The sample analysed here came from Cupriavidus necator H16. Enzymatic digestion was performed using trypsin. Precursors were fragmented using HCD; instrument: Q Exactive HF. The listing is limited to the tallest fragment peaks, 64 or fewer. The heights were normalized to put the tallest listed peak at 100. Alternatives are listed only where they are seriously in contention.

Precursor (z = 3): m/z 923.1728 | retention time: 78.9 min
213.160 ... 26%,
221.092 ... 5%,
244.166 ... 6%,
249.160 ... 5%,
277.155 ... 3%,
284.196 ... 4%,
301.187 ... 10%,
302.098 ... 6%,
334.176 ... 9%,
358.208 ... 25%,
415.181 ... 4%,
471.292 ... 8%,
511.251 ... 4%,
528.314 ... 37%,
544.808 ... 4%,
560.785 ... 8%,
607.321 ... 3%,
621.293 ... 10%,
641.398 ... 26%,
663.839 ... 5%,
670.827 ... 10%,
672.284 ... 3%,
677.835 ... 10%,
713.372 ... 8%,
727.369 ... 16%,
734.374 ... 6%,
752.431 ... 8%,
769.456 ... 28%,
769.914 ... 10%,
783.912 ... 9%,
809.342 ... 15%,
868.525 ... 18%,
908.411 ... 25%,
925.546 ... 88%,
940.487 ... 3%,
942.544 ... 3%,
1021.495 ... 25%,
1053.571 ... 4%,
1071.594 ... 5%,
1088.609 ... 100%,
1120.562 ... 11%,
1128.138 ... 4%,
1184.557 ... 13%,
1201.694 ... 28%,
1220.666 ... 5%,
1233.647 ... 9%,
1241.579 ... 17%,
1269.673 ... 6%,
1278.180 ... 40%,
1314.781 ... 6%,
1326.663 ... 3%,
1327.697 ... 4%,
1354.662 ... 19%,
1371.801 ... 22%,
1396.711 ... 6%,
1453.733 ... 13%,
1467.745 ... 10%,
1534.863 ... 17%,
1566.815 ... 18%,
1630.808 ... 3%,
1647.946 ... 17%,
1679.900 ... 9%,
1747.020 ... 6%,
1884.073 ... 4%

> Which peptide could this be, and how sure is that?
LVN[+0.9840]GELDAAHVLYGLIYGVQLGIGGPK
Posterior probability: 0.95

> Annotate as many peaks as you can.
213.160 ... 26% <b2>,
221.092 ... 5% <internal YG>,
244.166 ... 6% <y2>,
249.160 ... 5% <internal LY-CO>,
277.155 ... 3% <internal LY>,
284.196 ... 4% <internal GLI>,
301.187 ... 10% <y3>,
302.098 ... 6% <internal N[+0.9840]GE>,
334.176 ... 9% <internal LYG>,
358.208 ... 25% <y4>,
415.181 ... 4% <internal N[+0.9840]GEL>,
471.292 ... 8% <y5>,
511.251 ... 4% <b10^2>,
528.314 ... 37% <y6>,
544.808 ... 4% <y11^2>,
560.785 ... 8% <b11^2>,
607.321 ... 3% <?>,
621.293 ... 10% <?>,
641.398 ... 26% <y7>,
663.839 ... 5% <?>,
670.827 ... 10% <?>,
672.284 ... 3% <?>,
677.835 ... 10% <?>,
713.372 ... 8% <?>,
727.369 ... 16% <b14^2>,
734.374 ... 6% <?>,
752.431 ... 8% <y8-NH3>,
769.456 ... 28% <y8>,
769.914 ... 10% <?>,
783.912 ... 9% <b15^2>,
809.342 ... 15% <?>,
868.525 ... 18% <y9>,
908.411 ... 25% <?>,
925.546 ... 88% <y10>,
940.487 ... 3% <?>,
942.544 ... 3% <y18^2>,
1021.495 ... 25% <b10>,
1053.571 ... 4% <?>,
1071.594 ... 5% <?>,
1088.609 ... 100% <y11>,
1120.562 ... 11% <b11>,
1128.138 ... 4% <?>,
1184.557 ... 13% <?>,
1201.694 ... 28% <y12>,
1220.666 ... 5% <y24^2>,
1233.647 ... 9% <b12>,
1241.579 ... 17% <?>,
1269.673 ... 6% <y25-NH3^2>,
1278.180 ... 40% <y25^2>,
1314.781 ... 6% <y13>,
1326.663 ... 3% <?>,
1327.697 ... 4% <?>,
1354.662 ... 19% <?>,
1371.801 ... 22% <y14>,
1396.711 ... 6% <b13>,
1453.733 ... 13% <b14>,
1467.745 ... 10% <?>,
1534.863 ... 17% <y15>,
1566.815 ... 18% <b15>,
1630.808 ... 3% <?>,
1647.946 ... 17% <y16>,
1679.900 ... 9% <b16>,
1747.020 ... 6% <y17>,
1884.073 ... 4% <y18>

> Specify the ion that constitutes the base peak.
m/z 1088.609: y11, the last 11 residues (YGVQLGIGGPK), charge 1+.

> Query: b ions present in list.
b2, b10, b11, b12, b13, b14, b15 and b16.

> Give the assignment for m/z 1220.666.
The m/z 1220.666 peak is y24^2, meaning the last 24 residues (GELDAAHVLYGLIYGVQLGIGGPK), charge 2+.